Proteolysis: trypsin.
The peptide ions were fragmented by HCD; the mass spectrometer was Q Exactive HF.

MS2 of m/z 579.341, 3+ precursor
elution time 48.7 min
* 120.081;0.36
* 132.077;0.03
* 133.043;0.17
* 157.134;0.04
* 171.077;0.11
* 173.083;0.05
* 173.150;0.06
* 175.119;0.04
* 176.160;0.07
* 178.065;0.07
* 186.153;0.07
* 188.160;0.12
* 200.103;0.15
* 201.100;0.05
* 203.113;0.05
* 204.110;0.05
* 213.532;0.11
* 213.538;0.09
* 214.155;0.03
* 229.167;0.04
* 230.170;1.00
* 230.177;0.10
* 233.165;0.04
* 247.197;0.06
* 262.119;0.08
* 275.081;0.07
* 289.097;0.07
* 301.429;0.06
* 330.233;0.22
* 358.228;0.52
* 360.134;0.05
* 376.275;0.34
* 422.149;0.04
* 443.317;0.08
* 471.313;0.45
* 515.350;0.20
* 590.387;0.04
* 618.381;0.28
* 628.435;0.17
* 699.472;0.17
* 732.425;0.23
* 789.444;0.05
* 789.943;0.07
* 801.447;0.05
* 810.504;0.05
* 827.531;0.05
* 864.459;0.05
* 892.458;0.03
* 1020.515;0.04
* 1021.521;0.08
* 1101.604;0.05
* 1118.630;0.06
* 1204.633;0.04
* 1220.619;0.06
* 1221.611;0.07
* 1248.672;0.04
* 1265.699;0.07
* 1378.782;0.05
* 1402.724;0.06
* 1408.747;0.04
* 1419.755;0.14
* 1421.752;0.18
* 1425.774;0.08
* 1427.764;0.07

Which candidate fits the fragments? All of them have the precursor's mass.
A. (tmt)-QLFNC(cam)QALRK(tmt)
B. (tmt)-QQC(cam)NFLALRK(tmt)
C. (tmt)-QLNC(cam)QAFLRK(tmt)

Best fit: A

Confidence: 99%
Labelled peaks:
immonium F: 120.081
immonium C(cam): 133.043
int. QA: 200.103
tag ion: 230.170
int. FN: 262.119
int. NC(cam): 275.081
int. C(cam)Q: 289.097
a1: 330.233
b1: 358.228
int. C(cam)QA: 360.134
y1: 376.275
int. FNC(cam): 422.149
a2: 443.317
b2: 471.313
y2-NH3: 515.350
a3: 590.387
b3: 618.381
y3-NH3: 628.435
y4-NH3: 699.472
b4: 732.425
y5-NH3: 827.531
a5: 864.459
b5: 892.458
b6: 1020.515
y7-NH3: 1101.604
y7: 1118.630
b8: 1204.633
y8-NH3: 1248.672
y8: 1265.699
y9: 1378.782